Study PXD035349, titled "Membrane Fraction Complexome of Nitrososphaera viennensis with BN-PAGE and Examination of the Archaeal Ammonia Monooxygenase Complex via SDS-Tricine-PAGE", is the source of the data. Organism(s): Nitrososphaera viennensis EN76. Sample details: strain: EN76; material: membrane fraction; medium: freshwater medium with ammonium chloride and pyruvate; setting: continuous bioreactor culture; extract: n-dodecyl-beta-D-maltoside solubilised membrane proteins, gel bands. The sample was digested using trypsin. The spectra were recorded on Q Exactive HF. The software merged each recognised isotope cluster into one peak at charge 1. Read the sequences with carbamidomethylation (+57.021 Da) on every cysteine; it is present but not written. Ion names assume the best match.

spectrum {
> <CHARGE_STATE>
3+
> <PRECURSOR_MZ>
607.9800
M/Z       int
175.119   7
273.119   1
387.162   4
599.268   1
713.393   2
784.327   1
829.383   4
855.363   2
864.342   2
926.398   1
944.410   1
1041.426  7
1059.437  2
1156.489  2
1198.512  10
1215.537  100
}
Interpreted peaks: 175.12 [y1 +R]
Rank 1: EYIVVHDDPTRPQPR
How sure: 60%
Other contenders: other, 40%